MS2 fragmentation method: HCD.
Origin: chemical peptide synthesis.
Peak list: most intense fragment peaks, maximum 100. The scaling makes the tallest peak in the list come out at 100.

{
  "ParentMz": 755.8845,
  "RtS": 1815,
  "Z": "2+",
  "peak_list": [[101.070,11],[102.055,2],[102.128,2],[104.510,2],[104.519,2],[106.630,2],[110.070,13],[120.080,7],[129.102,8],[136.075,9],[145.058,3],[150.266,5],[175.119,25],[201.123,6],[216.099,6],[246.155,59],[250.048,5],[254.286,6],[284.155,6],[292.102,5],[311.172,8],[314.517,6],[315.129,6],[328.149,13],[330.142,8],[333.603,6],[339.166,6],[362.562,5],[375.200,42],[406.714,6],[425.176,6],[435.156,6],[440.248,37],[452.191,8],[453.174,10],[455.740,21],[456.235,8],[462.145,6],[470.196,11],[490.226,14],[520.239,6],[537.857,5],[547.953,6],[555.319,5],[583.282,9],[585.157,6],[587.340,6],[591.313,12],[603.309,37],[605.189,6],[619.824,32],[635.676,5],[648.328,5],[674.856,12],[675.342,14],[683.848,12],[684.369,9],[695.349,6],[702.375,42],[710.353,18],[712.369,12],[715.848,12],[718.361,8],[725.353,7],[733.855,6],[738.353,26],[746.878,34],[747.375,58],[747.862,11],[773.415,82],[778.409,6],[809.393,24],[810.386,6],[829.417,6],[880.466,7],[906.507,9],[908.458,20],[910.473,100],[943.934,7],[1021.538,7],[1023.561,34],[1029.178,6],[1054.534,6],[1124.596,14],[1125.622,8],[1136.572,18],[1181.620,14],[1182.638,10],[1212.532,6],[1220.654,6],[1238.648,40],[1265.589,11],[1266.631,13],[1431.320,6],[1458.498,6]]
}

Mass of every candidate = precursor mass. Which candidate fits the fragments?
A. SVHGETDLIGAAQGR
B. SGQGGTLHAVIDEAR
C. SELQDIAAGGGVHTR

B. Matched b and y fragment ions: 2 for A, 25 for B and 4 for C.

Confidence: near certain
Explained peaks: 175.119 y1 | 246.155 y2 | 375.200 y3 | 490.226 y4 | 603.309 y5 | 702.375 y6 | 773.415 y7 | 910.473 y8 | 455.740 y8^2 | 1023.561 y9 | 1124.596 y10 | 1181.620 y11 | 591.313 y11^2 | 1238.648 y12 | 619.824 y12^2 | 683.848 y13^2 | 712.369 y14^2 | 145.058 b2 | 330.142 b4 | 738.353 b8 | 809.393 b9 | 908.458 b10 | 1021.538 b11 | 1136.572 b12 | 1265.589 b13 | 684.369 y6-H2O | 1220.654 y12-H2O | 674.856 y13-H2O^2 | 675.342 y13-NH3^2 | 470.196 b6-H2O | 583.282 b7-H2O | 710.353 a8 | 880.466 a10 | 746.878 p-H2O^2 | 747.375 p-NH3^2 | 216.099 internal GGT | 101.070 Imm-Q | 102.055 Imm-E | 110.070 Imm-H